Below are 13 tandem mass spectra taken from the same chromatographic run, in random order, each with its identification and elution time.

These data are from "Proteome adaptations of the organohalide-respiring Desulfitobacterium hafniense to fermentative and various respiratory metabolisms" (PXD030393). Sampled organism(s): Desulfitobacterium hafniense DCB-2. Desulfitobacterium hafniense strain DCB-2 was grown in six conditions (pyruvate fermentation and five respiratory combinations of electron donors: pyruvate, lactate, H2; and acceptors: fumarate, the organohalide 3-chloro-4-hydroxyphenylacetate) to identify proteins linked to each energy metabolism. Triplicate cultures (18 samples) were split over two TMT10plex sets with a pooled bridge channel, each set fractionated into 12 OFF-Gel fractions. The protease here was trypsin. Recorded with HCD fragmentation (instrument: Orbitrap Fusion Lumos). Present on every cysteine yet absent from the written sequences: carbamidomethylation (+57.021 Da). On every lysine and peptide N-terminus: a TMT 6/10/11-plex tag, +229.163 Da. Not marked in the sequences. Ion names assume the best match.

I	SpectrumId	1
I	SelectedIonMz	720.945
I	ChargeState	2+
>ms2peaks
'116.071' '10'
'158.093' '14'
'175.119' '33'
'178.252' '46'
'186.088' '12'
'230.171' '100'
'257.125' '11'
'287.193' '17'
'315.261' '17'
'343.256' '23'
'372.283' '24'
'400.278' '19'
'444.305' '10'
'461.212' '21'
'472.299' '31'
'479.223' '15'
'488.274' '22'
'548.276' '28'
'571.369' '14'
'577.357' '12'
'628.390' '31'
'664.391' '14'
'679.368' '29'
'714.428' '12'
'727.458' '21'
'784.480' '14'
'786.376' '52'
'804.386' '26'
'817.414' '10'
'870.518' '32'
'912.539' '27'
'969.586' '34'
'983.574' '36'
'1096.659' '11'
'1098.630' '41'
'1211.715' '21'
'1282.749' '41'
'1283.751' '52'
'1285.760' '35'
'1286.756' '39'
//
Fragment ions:
  175.119 y1 +R
  714.428 y7
  870.518 y9 +GV
  969.586 y10 +V
  1098.630 y11 +E
  343.256 b1 +L
  472.299 b2 +E
  571.369 b3 +V
  628.390 b4 +G
  727.458 b5 +V
  784.480 b6 +G
  912.539 b7 +Q
  983.574 b8 +A
  1096.659 b9 +L
  158.093 y1-17
  315.261 a1
  444.305 a2
  257.125 internal GQA
  230.171 whole tag
Shortlist:
* LEVGVGQALLGR 99%
Elution time: 99.1 minutes

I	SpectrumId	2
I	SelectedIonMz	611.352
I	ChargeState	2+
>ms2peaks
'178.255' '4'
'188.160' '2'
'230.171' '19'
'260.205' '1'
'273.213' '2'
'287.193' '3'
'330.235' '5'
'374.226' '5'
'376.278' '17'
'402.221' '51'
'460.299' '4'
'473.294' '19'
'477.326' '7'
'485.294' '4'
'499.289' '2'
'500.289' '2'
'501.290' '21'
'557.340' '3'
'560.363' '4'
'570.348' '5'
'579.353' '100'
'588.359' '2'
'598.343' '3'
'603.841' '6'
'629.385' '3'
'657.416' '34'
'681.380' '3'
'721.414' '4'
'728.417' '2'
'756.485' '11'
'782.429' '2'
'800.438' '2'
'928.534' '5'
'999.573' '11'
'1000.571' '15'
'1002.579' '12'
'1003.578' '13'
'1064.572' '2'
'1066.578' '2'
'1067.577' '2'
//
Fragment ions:
  376.278 y1 +K
  477.326 y2 +T
  721.414 y4 +PM(ox)
  287.193 b1 +G
  402.221 b2 +D
  501.290 b3 +V
  598.343 b4 +P
  460.299 y2-17
  560.363 y3-64
  657.416 y4-64
  756.485 y5-64
  681.380 b5-64
  782.429 b6-64
  374.226 a2
  473.294 a3
  570.348 a4
  579.353 p-64(2+)
  230.171 whole tag
Shortlist:
* GDVPM(ox)TK 99%
Elution time: 56.9 minutes

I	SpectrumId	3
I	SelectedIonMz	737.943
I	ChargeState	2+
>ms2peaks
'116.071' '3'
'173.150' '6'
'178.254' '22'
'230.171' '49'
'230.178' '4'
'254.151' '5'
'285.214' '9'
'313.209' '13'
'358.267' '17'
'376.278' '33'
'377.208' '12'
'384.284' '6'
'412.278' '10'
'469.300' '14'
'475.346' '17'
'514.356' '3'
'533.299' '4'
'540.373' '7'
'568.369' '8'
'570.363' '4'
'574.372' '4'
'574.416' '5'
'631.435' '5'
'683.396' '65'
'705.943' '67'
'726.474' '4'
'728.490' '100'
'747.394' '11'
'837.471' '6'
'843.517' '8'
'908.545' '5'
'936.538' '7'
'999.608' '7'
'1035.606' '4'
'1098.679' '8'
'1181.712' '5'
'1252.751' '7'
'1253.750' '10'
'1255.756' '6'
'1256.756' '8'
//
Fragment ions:
  376.278 y1 +K
  475.346 y2 +V
  574.416 y3 +V
  631.435 y4 +G
  728.490 y5 +P
  843.517 y6 +D
  999.608 y8 +GV
  1098.679 y9 +V
  377.208 b1 +M(ox)
  533.299 b3 +VG
  747.394 b5 +VD
  358.267 y1-18
  412.278 b2-64
  469.300 b3-64
  568.369 b4-64
  683.396 b5-64
  837.471 b7-64
  936.538 b8-64
  1035.606 b9-64
  705.943 p-64(2+)
  254.151 internal PGV
  230.171 whole tag
Shortlist:
* M(ox)VGVDPGVVK 99%
Elution time: 77.6 minutes

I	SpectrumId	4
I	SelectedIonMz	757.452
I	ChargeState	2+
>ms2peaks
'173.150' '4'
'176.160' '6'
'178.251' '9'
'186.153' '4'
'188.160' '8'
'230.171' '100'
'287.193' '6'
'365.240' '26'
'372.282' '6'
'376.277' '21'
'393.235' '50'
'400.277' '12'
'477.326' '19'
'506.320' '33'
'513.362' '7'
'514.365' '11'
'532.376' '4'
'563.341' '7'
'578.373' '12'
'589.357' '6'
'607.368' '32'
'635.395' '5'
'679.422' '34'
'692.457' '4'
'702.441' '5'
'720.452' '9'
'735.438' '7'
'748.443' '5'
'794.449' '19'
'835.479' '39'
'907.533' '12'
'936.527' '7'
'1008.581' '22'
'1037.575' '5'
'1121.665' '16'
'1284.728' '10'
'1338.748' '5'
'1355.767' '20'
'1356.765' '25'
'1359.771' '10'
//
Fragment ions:
  376.277 y1 +K
  477.326 y2 +T
  578.373 y3 +T
  679.422 y4 +T
  794.449 y5 +D
  907.533 y6 +I
  1008.581 y7 +T
  1121.665 y8 +L
  393.235 b1 +Y
  506.320 b2 +L
  607.368 b3 +T
  720.452 b4 +I
  835.479 b5 +D
  936.527 b6 +T
  1037.575 b7 +T
  589.357 b3-18
  702.441 b4-18
  365.240 a1
  692.457 a4
  748.443 p-18(2+)
  230.171 whole tag
Shortlist:
* YLTIDTTTK 99%
Elution time: 84.9 minutes

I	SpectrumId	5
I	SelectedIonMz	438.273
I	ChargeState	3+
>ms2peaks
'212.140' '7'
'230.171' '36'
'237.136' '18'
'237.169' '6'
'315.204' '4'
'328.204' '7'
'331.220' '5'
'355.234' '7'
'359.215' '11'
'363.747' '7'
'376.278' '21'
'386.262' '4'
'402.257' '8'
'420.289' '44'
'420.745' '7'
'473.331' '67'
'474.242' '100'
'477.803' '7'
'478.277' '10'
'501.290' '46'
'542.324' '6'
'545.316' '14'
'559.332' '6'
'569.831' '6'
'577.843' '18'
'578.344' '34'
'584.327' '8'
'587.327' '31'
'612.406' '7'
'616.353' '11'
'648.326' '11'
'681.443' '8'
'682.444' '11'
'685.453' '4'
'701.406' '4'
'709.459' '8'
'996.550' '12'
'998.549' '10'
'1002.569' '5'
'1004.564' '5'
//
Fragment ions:
  376.278 y1 +K
  473.331 y2 +P
  237.169 y2(2+)
  363.747 y4(2+) +PR
  420.289 y5(2+) +L
  477.803 y6(2+) +D
  359.215 b1 +E
  474.242 b2 +D
  587.327 b3 +L
  420.745 b5(2+) +PR
  612.406 y3-17
  709.459 y4-17
  355.234 y4-17(2+)
  331.220 a1
  559.332 a3
  230.171 whole tag
Shortlist:
* EDLPRPK 98%
Elution time: 60.8 minutes

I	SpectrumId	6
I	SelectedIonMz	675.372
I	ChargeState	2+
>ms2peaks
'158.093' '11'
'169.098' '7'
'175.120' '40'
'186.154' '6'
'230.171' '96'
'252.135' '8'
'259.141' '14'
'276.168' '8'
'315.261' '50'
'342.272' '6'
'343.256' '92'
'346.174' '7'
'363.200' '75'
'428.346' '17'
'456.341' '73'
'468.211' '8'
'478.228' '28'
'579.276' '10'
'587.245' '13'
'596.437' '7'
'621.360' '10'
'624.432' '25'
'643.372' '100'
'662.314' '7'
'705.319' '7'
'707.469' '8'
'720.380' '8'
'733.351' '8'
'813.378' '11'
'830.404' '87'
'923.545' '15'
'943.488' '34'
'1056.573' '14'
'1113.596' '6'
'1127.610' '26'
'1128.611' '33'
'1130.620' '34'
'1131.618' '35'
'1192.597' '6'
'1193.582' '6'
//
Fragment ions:
  175.120 y1 +R
  276.168 y2 +T
  363.200 y3 +S
  478.228 y4 +D
  579.276 y5 +T
  343.256 b1 +L
  456.341 b2 +L
  624.432 b4 +PA
  158.093 y1-17
  259.141 y2-17
  346.174 y3-17
  662.314 y6-64
  733.351 y7-64
  830.404 y8-64
  943.488 y9-64
  707.469 b5-64
  923.545 b7-64
  1056.573 b8-18
  315.261 a1
  428.346 a2
  596.437 a4
  643.372 p-64(2+)
  169.098 internal PA
  230.171 whole tag
Shortlist:
* LLPAM(ox)TDSTR 99%
Elution time: 72.9 minutes

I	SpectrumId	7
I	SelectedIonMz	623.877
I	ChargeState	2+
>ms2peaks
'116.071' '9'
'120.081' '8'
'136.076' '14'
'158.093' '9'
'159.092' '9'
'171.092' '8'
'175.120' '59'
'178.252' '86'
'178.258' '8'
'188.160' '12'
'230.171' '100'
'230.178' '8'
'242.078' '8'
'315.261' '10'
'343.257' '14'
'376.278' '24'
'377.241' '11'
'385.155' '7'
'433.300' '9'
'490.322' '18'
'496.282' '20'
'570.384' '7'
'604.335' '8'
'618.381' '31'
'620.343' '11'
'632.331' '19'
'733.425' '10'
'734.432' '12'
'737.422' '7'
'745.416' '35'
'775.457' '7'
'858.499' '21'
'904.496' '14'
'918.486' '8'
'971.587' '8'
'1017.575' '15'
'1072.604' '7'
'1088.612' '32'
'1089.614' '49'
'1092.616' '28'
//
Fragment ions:
  175.120 y1 +R
  775.457 y6
  904.496 y7 +E
  343.257 b1 +I
  632.331 b3 +EC
  745.416 b4 +L
  858.499 b5 +L
  971.587 b6 +L
  158.093 y1-17
  315.261 a1
  604.335 a3
  230.171 whole tag
Shortlist:
* IECLLLTR 99%
Elution time: 100.5 minutes

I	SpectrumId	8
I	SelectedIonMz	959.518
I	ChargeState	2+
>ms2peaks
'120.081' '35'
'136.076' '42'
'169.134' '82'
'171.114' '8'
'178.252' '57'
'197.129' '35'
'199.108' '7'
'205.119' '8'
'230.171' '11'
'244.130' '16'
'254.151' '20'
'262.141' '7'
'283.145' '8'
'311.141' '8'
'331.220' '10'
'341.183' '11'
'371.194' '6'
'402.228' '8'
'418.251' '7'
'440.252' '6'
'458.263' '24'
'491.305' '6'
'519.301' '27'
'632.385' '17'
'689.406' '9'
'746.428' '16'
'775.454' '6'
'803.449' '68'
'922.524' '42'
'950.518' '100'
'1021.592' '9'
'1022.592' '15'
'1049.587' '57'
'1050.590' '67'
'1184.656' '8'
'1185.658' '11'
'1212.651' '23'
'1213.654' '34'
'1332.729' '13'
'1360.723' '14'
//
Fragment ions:
  205.119 y2 +SV
  262.141 y3 +G
  458.263 y5 +PV
  331.220 b1 +T
  418.251 b2 +S
  519.301 b3 +T
  632.385 b4 +L
  689.406 b5 +G
  746.428 b6 +G
  803.449 b7 +G
  950.518 b8 +F
  1049.587 b9 +V
  1212.651 b10 +Y
  244.130 y3-18
  440.252 y5-18
  491.305 a3
  775.454 a7
  922.524 a8
  1021.592 a9
  1184.656 a10
  169.134 internal PV-28
  171.114 internal LG
  197.129 internal PV
  199.108 internal TP
  254.151 internal PVG
  283.145 internal YF-28
  311.141 internal YF
  341.183 internal PVGS
  120.081 Imm-F
  136.076 Imm-Y
  230.171 whole tag
  1050.590 b9 iso1
  1185.658 a10 iso1
  1213.654 b10 iso1
Shortlist:
* TSTLGGGFVYFTPVGSV 99%
Elution time: 122.6 minutes

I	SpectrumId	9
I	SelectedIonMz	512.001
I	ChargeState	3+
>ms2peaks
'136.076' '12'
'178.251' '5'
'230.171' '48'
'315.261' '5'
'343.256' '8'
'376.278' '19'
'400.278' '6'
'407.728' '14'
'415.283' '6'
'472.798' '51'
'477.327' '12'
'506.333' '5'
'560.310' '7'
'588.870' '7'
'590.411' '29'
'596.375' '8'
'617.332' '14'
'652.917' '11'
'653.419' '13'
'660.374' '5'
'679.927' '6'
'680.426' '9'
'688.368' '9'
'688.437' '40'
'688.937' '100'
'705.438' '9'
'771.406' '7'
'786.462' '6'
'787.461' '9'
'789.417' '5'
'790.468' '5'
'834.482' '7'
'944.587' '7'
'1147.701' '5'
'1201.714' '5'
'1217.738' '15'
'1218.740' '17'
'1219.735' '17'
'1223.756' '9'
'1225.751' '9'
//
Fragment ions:
  376.278 y1 +K
  477.327 y2 +T
  590.411 y3 +L
  705.438 y4 +D
  834.482 y5 +E
  596.375 y6(2+) +K
  343.256 b1 +L
  415.283 b3(2+) +KE
  944.587 b4 +D
  472.798 b4(2+)
  315.261 a1
  230.171 whole tag
Shortlist:
* LKEDLTK 99%
Elution time: 73.4 minutes

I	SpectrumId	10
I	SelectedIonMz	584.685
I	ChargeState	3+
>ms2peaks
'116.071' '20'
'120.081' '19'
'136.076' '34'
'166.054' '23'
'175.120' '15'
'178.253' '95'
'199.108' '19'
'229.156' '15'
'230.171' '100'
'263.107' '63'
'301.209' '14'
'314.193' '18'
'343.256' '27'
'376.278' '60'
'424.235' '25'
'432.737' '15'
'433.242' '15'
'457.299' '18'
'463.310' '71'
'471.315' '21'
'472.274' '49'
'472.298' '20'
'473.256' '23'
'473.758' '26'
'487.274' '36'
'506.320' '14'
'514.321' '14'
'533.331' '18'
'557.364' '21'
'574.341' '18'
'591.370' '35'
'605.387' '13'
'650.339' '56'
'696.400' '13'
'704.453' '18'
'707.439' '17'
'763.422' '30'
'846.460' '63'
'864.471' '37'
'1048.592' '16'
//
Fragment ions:
  376.278 y1 +K
  463.310 y2 +S
  591.370 y3 +Q
  704.453 y4 +L
  487.274 b2 +EQ
  650.339 b3 +Y
  763.422 b4 +L
  864.471 b5 +T
  1048.592 b7 +LA
  574.341 y3-17
  846.460 b5-18
  136.076 Imm-Y
  230.171 whole tag
Shortlist:
* EQYLTLALQSK 99%
Elution time: 99.6 minutes

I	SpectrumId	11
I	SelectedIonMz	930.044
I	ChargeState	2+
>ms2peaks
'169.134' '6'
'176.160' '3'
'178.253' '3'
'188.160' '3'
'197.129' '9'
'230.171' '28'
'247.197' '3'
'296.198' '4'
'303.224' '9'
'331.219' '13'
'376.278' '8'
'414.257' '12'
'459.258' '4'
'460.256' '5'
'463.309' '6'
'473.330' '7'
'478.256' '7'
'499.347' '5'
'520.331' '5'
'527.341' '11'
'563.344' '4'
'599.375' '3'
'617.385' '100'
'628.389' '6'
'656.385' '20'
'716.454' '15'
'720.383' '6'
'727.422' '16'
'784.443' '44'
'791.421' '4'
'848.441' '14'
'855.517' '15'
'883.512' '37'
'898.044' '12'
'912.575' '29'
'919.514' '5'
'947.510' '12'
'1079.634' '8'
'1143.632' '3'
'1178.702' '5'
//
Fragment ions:
  376.278 y1 +K
  463.309 y2 +S
  520.331 y3 +G
  617.385 y4 +P
  716.454 y5 +V
  912.575 y7 +PV
  331.219 b1 +T
  478.256 b2 +M(ox)
  720.383 b4 +IE
  791.421 b5 +A
  848.441 b6 +G
  947.510 b7 +V
  1143.632 b9 +PV
  599.375 y4-18
  414.257 b2-64
  527.341 b3-64
  656.385 b4-64
  727.422 b5-64
  784.443 b6-64
  883.512 b7-64
  1079.634 b9-64
  1178.702 b10-64
  303.224 a1
  563.344 a3
  919.514 a7
  898.044 p-64(2+)
  169.134 internal VP-28
  197.129 internal VP
  296.198 internal VPV
  230.171 whole tag
Shortlist:
* TM(ox)IEAGVPVVPGSK 99%
Elution time: 86.1 minutes

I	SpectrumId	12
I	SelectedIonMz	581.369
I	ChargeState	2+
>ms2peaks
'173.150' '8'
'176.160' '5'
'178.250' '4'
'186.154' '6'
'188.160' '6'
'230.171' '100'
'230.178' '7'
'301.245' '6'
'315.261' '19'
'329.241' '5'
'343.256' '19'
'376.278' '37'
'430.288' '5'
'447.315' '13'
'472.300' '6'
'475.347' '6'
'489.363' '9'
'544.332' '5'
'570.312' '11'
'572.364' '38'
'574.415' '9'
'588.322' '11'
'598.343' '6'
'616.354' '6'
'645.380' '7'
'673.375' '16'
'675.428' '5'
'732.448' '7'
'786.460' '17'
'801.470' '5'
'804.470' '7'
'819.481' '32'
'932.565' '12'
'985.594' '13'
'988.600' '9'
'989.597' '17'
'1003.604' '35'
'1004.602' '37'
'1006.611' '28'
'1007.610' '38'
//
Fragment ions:
  376.278 y1 +K
  489.363 y2 +I
  675.428 y4 +GE
  732.448 y5 +G
  819.481 y6 +S
  343.256 b1 +I
  430.288 b2 +S
  544.332 b4 +GG
  673.375 b5 +E
  786.460 b6 +I
  801.470 y6-18
  315.261 a1
  645.380 a5
  572.364 p-18(2+)
  230.171 whole tag
Shortlist:
* ISGGEIK 99%
Elution time: 69.1 minutes

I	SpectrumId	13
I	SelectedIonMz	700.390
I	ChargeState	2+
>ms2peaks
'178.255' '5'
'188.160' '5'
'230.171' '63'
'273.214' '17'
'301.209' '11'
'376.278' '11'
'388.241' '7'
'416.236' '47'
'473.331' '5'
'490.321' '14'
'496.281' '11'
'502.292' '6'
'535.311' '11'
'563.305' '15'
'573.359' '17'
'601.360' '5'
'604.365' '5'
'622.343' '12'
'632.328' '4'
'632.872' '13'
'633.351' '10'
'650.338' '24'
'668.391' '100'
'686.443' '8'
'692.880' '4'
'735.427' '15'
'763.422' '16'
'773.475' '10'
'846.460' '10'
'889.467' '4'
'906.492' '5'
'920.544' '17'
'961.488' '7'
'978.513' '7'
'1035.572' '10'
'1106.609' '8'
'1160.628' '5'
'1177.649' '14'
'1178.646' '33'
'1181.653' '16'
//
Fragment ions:
  376.278 y1 +K
  490.321 y2 +N
  301.209 b1 +A
  416.236 b2 +D
  563.305 b3 +F
  650.338 b4 +S
  763.422 b5 +L
  573.359 y3-64
  686.443 y4-64
  773.475 y5-64
  920.544 y6-64
  1035.572 y7-64
  632.328 b4-18
  846.460 b6-64
  273.214 a1
  388.241 a2
  535.311 a3
  622.343 a4
  735.427 a5
  668.391 p-64(2+)
  230.171 whole tag
Shortlist:
* ADFSLM(ox)NK 99%
Elution time: 79.1 minutes